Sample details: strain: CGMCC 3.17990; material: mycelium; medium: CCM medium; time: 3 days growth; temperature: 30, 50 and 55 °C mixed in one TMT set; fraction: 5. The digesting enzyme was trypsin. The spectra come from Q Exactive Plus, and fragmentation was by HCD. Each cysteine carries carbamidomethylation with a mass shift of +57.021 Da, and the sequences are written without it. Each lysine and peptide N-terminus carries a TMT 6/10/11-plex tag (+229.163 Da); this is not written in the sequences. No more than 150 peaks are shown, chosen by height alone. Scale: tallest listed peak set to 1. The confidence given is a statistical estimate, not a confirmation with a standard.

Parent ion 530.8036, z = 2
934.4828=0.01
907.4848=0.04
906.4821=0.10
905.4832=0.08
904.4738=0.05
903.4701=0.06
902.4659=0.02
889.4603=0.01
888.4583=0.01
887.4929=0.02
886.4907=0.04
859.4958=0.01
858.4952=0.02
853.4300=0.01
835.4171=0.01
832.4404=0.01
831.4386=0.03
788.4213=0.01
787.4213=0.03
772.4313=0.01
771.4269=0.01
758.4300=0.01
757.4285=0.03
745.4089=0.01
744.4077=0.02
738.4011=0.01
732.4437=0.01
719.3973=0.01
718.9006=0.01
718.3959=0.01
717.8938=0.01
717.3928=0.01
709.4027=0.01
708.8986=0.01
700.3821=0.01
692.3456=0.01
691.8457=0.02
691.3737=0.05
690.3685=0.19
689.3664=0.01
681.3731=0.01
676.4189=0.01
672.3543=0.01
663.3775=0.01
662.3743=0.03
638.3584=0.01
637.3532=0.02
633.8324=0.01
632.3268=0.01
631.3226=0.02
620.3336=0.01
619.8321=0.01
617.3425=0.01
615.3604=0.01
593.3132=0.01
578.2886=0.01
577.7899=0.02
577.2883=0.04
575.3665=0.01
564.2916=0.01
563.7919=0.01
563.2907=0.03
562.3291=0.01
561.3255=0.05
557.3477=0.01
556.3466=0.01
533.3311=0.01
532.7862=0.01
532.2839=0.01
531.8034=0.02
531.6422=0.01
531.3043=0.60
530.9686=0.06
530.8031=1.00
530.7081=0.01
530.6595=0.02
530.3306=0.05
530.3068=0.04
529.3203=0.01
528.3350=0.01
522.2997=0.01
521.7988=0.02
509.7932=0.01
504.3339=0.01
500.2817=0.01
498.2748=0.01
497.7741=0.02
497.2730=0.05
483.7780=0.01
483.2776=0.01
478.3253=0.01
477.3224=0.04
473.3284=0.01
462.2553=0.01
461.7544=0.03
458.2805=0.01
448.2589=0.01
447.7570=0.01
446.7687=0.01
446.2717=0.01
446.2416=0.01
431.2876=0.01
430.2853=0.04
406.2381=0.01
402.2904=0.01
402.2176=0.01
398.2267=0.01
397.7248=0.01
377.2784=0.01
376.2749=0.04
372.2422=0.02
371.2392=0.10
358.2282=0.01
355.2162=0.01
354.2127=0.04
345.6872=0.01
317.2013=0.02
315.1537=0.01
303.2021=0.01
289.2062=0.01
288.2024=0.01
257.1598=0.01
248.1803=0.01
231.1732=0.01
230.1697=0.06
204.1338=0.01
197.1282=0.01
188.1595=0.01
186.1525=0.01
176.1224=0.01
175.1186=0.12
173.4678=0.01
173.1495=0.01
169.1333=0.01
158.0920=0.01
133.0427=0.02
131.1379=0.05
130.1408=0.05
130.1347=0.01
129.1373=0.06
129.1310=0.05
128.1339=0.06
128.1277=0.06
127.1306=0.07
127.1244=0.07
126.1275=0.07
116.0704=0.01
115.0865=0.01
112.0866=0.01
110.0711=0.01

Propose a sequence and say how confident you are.
#1 SIMEPVR	0.99

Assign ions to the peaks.
- 530.8031: prec(2+)
- 531.3043: prec(2+) iso1
- 690.3685: b4
- 175.1186: y1
- 371.2392: y3
- 127.1306: reporter ion
- 127.1244: reporter ion
- 126.1275: reporter ion
- 230.1697: whole tag
- 128.1339: reporter ion
- 129.1373: reporter ion
- 128.1277: reporter ion
- 129.1310: reporter ion
- 561.3255: b3
- 130.1408: reporter ion
- 691.3737: b4 iso1
- 131.1379: reporter ion
- 354.2127: y3-17
- 430.2853: b2
- 886.4907: b6
- 662.3743: a4
- 787.4213: b5
- 858.4952: a6
- 744.4077: y6
- 317.2013: b1
- 631.3226: y5
- 531.8034: prec(2+) iso2
- 887.4929: b6 iso1
- 372.2422: y3 iso1
- 521.7988: prec-18(2+)
- 158.0920: y1-17
- 289.2062: a1
- 562.3291: b3 iso1
- 859.4958: a6 iso1
- 522.2997: prec-18(2+) iso1
- 402.2904: a2
- 663.3775: a4 iso1
- 745.4089: y6 iso1
- 112.0866: immonium R-17
- 788.4213: b5 iso1
- 500.2817: y4
- 355.2162: y3-17 iso1
- 431.2876: b2 iso1
- 632.3268: y5 iso1
- 257.1598: y2-17
- 231.1732: whole tag iso1
- 176.1224: y1 iso1
- 533.3311: a3
- 672.3543: b4-18
- 130.1347: reporter ion

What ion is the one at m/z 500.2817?
Identity of m/z 500.2817: y4 - the last 4 residues (EPVR), charge 1+.